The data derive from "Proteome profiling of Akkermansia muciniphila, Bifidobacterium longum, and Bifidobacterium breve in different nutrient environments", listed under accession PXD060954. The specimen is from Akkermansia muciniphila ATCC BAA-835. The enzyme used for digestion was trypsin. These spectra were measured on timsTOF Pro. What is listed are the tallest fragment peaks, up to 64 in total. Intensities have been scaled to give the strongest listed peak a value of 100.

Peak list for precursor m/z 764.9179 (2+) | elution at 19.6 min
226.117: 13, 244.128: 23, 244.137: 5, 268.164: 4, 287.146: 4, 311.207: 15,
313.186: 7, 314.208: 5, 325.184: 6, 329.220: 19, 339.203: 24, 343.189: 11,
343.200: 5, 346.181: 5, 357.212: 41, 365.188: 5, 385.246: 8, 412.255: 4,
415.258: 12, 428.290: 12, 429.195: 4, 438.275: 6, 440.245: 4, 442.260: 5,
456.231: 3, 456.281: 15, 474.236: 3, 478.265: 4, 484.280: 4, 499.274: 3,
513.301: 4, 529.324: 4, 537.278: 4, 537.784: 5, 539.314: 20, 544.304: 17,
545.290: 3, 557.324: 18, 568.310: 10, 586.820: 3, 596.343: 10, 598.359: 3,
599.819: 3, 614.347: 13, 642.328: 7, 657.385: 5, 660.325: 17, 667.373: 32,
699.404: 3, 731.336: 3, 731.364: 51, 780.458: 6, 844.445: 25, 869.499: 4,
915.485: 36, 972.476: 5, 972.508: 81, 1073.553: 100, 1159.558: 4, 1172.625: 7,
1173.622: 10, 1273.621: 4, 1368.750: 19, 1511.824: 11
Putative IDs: {"AATLVTGALADELQR": "99%"}
Formula: C65H113N19O23
Precursor error: -2.9 ppm
Explained intensity: 73%
From protein: Lipopolysaccharide-assembly (Amuc_0609, B2UPG9)
Neutral mass: 1527.821 Da
Peak assignments: 226.117 [b3-H2O] | 244.128 [b3] | 313.186 [internal GALA] | 314.208 [internal TLV] | 339.203 [b4-H2O] | 357.212 [b4] | 429.195 [internal LADE] | 438.275 [b5-H2O] | 456.281 [b5] | 537.278 [y10++] | 539.314 [b6-H2O] | 545.290 [y4] | 557.324 [b6] | 586.820 [y11++] | 596.343 [b7-H2O] | 614.347 [b7] | 642.328 [y5-H2O] | 660.325 [y5] | 667.373 [b8-H2O] | 731.364 [y6] | 780.458 [b9-H2O] | 844.445 [y7] | 869.499 [b10] | 915.485 [y8] | 972.508 [y9] | 1073.553 [y10] | 1172.625 [y11] | 1173.622 [y11 isotope] | 1368.750 [y13-H2O]